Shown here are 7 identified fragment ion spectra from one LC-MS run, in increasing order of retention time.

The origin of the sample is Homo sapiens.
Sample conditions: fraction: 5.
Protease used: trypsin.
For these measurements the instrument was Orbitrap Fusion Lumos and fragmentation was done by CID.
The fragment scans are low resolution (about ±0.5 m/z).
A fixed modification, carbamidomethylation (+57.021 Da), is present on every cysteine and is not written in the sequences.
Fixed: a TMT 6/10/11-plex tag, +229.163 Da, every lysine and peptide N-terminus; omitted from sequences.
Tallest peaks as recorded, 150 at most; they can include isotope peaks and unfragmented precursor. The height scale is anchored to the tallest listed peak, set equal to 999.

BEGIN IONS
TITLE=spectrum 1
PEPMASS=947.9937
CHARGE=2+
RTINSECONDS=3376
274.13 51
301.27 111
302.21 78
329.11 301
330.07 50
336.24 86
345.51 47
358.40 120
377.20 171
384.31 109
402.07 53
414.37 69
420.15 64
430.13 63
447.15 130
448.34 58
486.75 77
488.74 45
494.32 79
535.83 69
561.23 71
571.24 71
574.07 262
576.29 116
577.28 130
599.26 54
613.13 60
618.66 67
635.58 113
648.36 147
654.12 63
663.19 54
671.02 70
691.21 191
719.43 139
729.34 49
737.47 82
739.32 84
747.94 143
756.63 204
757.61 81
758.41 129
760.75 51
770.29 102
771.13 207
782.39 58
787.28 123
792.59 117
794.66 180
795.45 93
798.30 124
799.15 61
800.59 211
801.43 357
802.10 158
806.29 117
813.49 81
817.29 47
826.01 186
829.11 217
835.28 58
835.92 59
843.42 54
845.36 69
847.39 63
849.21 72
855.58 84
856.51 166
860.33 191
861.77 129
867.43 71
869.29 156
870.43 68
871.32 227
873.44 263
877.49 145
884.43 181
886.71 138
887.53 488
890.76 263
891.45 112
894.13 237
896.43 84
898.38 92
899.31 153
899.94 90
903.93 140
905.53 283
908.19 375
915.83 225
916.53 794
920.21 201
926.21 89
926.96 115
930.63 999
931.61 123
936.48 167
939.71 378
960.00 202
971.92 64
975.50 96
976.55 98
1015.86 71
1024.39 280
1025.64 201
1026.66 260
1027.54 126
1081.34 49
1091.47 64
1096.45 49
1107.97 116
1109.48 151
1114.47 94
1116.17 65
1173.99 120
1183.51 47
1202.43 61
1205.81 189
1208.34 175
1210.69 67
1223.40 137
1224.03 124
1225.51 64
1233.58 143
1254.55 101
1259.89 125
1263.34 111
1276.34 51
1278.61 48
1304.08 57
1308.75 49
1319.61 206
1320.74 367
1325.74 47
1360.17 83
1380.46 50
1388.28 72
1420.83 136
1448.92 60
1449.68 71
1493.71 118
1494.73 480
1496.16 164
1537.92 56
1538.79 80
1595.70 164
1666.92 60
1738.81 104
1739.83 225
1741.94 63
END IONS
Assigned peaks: 447.15: y2+ | 576.29: y3+ | 691.21: y4+ | 1024.39: y7+ | 1325.74: y10+ | 1493.71: y12+ | 301.27: b1+ | 402.07: b2+ | 871.32: b7+ | 1319.61: b11+ | 430.13: y2-NH3+ | 384.31: b2-H2O+ | 782.39: b6-H2O+ | 843.42: a7+
Matches:
- ATPATEAGFEDEAK (90%)
Neutral mass: 1893.973 Da

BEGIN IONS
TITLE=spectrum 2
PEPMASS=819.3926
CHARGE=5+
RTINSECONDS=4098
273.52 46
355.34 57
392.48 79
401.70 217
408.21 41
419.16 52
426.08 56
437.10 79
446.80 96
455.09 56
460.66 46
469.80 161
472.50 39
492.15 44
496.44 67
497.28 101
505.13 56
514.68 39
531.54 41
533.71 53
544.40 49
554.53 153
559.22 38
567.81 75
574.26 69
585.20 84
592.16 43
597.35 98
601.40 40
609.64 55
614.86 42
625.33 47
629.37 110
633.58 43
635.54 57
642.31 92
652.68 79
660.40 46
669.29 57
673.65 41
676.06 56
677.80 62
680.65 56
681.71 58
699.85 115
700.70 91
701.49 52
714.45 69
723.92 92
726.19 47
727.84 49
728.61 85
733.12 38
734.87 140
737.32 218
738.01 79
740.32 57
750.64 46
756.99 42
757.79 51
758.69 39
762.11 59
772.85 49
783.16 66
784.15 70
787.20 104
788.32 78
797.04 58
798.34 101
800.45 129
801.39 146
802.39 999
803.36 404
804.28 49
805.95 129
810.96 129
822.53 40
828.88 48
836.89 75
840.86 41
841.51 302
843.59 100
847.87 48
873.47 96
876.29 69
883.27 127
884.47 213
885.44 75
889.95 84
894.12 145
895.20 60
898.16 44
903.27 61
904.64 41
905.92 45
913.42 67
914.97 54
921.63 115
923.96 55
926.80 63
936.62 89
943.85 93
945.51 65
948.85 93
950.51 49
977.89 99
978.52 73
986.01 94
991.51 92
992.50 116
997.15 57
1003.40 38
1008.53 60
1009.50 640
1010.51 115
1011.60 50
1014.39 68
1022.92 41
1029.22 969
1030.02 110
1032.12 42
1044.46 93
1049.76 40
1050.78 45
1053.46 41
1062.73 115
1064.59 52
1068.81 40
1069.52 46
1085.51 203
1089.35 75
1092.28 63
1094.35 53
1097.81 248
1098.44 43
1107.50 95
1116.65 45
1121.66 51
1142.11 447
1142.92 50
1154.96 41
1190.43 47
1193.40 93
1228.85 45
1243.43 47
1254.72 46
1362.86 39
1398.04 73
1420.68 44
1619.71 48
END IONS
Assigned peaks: 802.39: y8+ | 401.70: y8++ | 873.47: y9+ | 921.63: y17++ | 1107.50: y22++ | 800.45: y24+++ | 948.85: y28+++ | 1029.22: y31+++ | 1142.11: y35+++ | 554.53: b4+ | 669.29: b5+ | 841.51: b7+ | 1009.50: b9+ | 1062.73: b21++ | 991.51: b9-H2O+ | 803.36: y8+ M+1 | 1010.51: b9+ M+1
Matches:
- VGPADDGPAPSGEEEGEGGGEAGGKEPAADAAPGPSAAFR (90%)
Neutral mass: 4091.927 Da

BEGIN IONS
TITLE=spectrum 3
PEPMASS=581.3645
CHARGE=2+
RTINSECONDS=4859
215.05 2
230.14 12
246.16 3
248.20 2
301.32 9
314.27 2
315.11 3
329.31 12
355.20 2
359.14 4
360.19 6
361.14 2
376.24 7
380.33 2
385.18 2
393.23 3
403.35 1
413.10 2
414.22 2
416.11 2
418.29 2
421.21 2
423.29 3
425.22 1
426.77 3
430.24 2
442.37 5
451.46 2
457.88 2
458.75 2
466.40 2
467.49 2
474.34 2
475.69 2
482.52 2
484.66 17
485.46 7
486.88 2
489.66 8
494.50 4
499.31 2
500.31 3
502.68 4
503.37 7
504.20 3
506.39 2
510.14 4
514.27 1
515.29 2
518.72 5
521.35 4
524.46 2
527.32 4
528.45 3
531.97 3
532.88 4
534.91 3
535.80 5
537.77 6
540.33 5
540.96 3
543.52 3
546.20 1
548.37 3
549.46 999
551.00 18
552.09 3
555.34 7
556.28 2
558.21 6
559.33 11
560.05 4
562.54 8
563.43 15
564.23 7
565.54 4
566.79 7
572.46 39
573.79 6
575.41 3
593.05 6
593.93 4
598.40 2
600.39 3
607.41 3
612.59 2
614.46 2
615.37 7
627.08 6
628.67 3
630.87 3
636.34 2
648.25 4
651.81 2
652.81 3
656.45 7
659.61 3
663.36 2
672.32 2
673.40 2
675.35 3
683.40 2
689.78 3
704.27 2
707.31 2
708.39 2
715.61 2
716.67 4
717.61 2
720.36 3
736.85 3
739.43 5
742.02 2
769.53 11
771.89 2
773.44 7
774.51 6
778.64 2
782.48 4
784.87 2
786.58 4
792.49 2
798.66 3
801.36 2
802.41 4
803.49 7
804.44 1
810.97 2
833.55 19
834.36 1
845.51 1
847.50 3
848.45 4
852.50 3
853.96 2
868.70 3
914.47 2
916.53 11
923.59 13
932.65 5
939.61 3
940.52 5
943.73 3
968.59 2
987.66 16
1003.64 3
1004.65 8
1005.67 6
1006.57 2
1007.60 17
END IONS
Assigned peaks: 572.46: prec-H2O++
Matches:
- VLLTM[Oxidation]IAR (90%)
Neutral mass: 1160.714 Da

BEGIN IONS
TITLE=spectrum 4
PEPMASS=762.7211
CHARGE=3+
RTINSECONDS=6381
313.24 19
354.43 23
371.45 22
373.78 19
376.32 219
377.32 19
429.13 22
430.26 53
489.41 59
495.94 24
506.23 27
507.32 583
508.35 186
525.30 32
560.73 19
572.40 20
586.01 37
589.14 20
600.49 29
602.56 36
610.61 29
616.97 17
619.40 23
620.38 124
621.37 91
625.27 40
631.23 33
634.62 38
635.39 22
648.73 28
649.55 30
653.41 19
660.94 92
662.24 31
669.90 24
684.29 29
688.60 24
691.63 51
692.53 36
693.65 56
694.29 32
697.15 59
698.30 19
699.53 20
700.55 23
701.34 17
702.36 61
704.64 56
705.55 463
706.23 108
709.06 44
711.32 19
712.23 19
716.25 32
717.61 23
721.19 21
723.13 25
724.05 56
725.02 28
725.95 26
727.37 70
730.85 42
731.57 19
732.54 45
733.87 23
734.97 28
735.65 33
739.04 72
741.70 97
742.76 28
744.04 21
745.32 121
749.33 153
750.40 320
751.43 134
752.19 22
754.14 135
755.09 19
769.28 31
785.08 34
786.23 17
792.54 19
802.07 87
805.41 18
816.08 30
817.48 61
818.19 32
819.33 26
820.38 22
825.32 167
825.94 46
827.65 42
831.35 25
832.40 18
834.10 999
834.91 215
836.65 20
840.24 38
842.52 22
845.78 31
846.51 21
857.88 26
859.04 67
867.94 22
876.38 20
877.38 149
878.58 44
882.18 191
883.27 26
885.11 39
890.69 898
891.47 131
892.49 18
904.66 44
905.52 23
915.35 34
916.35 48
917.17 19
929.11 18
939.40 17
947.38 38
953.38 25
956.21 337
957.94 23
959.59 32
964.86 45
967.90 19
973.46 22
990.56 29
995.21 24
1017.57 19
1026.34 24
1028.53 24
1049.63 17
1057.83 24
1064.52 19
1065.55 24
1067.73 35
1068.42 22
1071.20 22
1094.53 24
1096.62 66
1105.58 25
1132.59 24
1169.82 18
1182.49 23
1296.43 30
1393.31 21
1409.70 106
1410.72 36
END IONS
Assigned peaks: 376.32: y1+ | 507.32: y2+ | 620.38: y3+ | 749.33: y4+ | 877.38: y5+ | 990.56: y6+ | 702.36: b4+ | 817.48: b5+ | 1182.49: b8+ | 1409.70: b10+ | 705.55: b10++ | 834.10: b12++ | 890.69: b13++ | 956.21: b14++ | 825.32: b12-H2O++ or b12-NH3++ | 377.32: y1+ M+1 | 508.35: y2+ M+1 | 1410.72: b10+ M+1
Matches:
- ACLQDSYDNLQEIMK (99%)
Neutral mass: 2285.141 Da

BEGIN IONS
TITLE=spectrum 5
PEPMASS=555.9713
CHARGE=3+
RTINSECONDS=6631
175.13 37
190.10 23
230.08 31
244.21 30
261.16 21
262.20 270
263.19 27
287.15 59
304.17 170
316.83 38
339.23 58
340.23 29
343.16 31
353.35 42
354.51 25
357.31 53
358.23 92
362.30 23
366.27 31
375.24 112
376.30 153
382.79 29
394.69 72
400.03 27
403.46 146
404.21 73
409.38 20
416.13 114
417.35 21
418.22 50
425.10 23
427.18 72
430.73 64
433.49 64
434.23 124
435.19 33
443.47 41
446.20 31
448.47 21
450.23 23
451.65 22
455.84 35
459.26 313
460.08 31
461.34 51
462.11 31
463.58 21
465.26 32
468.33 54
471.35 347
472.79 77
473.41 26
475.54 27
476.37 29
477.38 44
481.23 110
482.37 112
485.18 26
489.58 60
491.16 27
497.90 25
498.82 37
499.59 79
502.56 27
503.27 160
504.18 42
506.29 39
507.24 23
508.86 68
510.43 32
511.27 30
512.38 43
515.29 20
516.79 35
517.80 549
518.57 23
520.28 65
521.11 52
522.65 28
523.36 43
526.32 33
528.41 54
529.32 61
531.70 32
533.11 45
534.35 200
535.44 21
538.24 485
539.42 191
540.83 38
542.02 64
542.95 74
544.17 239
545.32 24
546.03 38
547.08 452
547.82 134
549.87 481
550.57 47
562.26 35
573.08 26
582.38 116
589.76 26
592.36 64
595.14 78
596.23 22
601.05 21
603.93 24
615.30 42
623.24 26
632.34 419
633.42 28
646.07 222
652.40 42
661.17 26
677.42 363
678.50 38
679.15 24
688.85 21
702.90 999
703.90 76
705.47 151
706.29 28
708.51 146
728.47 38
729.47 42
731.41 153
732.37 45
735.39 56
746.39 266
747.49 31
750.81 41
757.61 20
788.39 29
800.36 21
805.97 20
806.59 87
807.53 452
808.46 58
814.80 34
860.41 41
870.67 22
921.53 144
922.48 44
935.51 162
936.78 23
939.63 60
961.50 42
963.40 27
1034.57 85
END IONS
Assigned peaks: 175.13: y1+ | 262.20: y2+ | 375.24: y3+ | 503.27: y4+ | 632.34: y5+ | 731.41: y6+ | 860.41: y7+ | 961.50: y8+ | 481.23: y8++ | 538.24: y9++ | 358.23: b1+ | 592.36: b3+ | 705.47: b4+ | 806.59: b5+ | 935.51: b6+ | 1034.57: b7+ | 517.80: b7++ | 582.38: b8++ | 702.90: b10++ | 746.39: b11++ | 459.26: b6-H2O++ | 677.42: a4+ | 646.07: y11-H2O++ or b9++ | 549.87: prec-H2O+++ | 504.18: y4+ M+1 | 633.42: y5+ M+1 | 706.29: b4+ M+1 | 732.37: y6+ M+1
Matches:
- QSFLTEVEQLSR (99%)
Neutral mass: 1664.892 Da

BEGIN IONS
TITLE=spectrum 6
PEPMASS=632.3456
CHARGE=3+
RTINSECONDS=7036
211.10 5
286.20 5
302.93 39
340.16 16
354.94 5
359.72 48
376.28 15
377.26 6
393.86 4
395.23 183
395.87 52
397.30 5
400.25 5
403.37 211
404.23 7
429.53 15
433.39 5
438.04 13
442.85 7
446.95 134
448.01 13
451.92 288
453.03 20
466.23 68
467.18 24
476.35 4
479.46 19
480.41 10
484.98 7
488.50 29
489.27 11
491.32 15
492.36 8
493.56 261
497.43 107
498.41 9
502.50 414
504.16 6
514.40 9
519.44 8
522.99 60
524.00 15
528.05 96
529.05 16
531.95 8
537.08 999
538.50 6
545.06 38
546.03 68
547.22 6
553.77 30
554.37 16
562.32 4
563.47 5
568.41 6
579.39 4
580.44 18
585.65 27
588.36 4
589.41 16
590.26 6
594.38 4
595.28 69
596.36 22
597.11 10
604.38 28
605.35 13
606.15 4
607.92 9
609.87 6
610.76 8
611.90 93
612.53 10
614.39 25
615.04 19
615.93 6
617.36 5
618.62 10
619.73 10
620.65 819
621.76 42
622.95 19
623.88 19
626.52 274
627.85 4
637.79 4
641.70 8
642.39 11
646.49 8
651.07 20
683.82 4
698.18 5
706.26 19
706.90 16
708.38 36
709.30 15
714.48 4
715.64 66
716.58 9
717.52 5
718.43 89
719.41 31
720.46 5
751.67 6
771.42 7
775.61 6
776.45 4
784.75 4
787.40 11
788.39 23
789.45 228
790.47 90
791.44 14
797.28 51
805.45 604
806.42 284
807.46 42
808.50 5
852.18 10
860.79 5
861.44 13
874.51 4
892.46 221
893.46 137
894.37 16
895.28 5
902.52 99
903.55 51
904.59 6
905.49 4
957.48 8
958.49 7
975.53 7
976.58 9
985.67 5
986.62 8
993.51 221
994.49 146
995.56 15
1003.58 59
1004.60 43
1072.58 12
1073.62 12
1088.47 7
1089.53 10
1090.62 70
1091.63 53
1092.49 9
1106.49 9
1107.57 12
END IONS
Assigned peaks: 466.23: y3+ | 595.28: y4+ | 708.38: y5+ | 805.45: y6+ | 403.37: y6++ | 892.46: y7+ | 446.95: y7++ | 993.51: y8+ | 497.43: y8++ | 553.77: y9++ | 604.38: b3+ | 718.43: b4+ | 789.45: b5+ | 395.23: b5++ | 902.52: b6+ | 451.92: b6++ | 1003.58: b7+ | 502.50: b7++ | 1090.62: b8+ | 546.03: b8++ | 651.07: b10++ | 715.64: b11++ | 493.56: b7-H2O++ | 537.08: b8-H2O++ | 626.52: prec-H2O+++ | 467.18: y3+ M+1 | 596.36: y4+ M+1 | 605.35: b3+ M+1 | 709.30: y5+ M+1 | 719.41: b4+ M+1 | 790.47: b5+ M+1 | 806.42: y6+ M+1 | 893.46: y7+ M+1 | 903.55: b6+ M+1 | 994.49: y8+ M+1 | 1004.60: b7+ M+1 | 1091.63: b8+ M+1
Matches:
- NFLNALTSPIEYQR (99%)
Neutral mass: 1894.015 Da

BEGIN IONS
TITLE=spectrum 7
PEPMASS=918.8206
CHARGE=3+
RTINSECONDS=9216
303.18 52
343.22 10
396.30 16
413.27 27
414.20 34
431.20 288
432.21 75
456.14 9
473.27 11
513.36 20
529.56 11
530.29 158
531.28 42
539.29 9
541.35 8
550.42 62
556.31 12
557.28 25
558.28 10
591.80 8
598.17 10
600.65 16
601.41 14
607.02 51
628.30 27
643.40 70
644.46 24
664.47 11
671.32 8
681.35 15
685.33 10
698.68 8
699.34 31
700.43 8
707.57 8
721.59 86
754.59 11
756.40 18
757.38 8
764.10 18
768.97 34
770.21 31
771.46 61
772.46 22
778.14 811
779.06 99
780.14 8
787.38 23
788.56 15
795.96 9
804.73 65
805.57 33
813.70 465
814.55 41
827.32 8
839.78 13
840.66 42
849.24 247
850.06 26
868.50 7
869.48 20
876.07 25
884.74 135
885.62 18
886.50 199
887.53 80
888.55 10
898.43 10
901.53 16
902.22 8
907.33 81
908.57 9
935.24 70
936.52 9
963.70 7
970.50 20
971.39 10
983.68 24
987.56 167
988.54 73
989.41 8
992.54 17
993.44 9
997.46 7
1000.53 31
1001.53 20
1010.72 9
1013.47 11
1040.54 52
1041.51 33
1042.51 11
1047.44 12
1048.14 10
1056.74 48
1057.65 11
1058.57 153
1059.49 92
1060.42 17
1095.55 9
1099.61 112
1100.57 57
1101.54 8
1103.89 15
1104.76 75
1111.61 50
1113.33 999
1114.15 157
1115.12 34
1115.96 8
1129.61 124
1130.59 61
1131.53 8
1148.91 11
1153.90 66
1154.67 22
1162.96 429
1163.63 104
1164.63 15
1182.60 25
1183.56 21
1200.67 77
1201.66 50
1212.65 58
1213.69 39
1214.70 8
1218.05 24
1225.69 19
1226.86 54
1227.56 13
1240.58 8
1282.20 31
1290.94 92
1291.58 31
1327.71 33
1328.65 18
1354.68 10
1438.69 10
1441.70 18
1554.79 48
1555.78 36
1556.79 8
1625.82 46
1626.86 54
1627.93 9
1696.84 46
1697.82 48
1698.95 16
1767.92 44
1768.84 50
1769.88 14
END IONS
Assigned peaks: 303.18: y2+ | 431.20: y3+ | 530.29: y4+ | 643.40: y5+ | 771.46: y6+ | 987.56: y8+ | 1058.57: y9+ | 1129.61: y10+ | 1200.67: y11+ | 787.38: b5+ | 1000.53: b7+ | 1099.61: b8+ | 1212.65: b9+ | 1327.71: b10+ | 721.59: b11++ | 1554.79: b12+ | 778.14: b12++ | 1625.82: b13+ | 813.70: b13++ | 1696.84: b14+ | 849.24: b14++ | 1767.92: b15+ | 884.74: b15++ | 1056.74: b18++ | 1113.33: b19++ | 1162.96: b20++ | 1226.86: b21++ | 1290.94: b22++ | 413.27: y3-H2O+ | 414.20: y3-NH3+ | 970.50: y8-NH3+ | 1111.61: y10-H2O+ | 1182.60: y11-H2O+ | 768.97: b12-H2O++ | 886.50: y7+ or b6+ | 432.21: y3+ M+1 | 531.28: y4+ M+1 | 644.46: y5+ M+1 | 772.46: y6+ M+1 | 788.56: b5+ M+1 | 971.39: y8-NH3+ M+1 | 988.54: y8+ M+1 | 1001.53: b7+ M+1 | 1059.49: y9+ M+1 | 1100.57: b8+ M+1 | 1130.59: y10+ M+1 | 1183.56: y11-H2O+ M+1 | 1201.66: y11+ M+1 | 1213.69: b9+ M+1 | 1328.65: b10+ M+1 | 1555.78: b12+ M+1 | 1626.86: b13+ M+1 | 1697.82: b14+ M+1 | 1768.84: b15+ M+1
Matches:
- LEEGEVNVLDNLAAATDQLVQQR (99%)
Neutral mass: 2753.440 Da